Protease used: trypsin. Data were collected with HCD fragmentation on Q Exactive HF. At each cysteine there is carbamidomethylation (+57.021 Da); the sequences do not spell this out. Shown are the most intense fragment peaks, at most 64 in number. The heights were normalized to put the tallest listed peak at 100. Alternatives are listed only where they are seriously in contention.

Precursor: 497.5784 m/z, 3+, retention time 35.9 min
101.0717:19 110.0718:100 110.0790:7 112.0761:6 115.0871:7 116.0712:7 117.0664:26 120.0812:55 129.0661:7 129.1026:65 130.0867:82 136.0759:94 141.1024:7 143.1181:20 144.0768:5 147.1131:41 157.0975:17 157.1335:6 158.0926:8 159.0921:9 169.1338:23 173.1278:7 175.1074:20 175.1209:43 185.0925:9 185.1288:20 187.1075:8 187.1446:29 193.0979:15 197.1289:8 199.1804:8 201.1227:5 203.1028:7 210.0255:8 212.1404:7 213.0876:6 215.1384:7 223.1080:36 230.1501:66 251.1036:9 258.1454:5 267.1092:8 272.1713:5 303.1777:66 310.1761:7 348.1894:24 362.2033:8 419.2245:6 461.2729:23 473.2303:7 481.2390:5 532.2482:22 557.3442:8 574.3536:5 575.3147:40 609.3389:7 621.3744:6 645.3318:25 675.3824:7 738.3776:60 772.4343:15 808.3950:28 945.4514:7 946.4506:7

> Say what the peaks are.
110.0718 Imm-H, 136.0759 Imm-Y, 303.1777 y2, 175.1209 y1, 808.3950 y6, 645.3318 y5, 532.2482 y4, 175.1074 a2, 101.0717 Imm-Q, 185.0925 b2-H2O, 158.0926 y1-NH3, 946.4506 y7+i, 203.1028 b2, 945.4514 y7, 473.2303 y7²⁺, 481.2390 internal TIEH

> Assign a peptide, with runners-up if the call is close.
TTTIEHYINDQR - firm

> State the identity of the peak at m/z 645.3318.
The ion at m/z 645.3318 is y5, corresponding to the last 5 residues (INDQR), charge 1+.

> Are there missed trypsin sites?
No, none.

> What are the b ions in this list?
b2.

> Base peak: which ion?
The peak at m/z 110.0718 belongs to Imm-H, i.e. the immonium ion of histidine.